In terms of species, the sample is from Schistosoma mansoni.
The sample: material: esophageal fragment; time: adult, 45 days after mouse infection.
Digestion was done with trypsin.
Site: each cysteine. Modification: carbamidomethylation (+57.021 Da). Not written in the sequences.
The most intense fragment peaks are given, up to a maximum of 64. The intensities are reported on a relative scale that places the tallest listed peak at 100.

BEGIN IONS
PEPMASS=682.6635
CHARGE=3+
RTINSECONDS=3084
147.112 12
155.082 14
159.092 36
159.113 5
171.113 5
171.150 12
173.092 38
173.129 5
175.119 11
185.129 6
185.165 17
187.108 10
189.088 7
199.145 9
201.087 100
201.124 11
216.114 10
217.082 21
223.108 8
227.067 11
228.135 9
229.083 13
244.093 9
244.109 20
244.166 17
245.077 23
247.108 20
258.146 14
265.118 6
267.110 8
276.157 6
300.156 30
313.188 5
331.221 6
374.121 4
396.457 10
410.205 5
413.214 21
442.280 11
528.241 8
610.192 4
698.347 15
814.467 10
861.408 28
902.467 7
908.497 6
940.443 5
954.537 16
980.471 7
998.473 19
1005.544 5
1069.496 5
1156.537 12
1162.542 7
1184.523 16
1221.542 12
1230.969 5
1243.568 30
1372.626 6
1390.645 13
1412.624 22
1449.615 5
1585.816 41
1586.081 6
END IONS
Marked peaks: 147.112 y1, 159.092 immonium W, 171.113 internal LG, 173.092 a2, 201.087 b2, 216.114 internal GW-CO, 244.109 internal GW, 258.146 y2-H2O, 267.110 internal HE, 276.157 y2, 300.156 b3, 413.214 y3, 528.241 y4, 698.347 y6, 861.408 y7, 998.473 y8, 1156.537 y10, 1243.568 y11, 1372.626 y12-H2O, 1390.645 y12
Best candidate: AEVLGWFSGTHYAVDHEK
Assignment confidence: 99%
Calculated monoisotopic mass: 2044.9643 Da
Matched intensity: 48%
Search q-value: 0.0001
Measured neutral mass: 2044.969 Da
Order taken from the database: A1-E2, L4-W6, G9-T10, A13-V14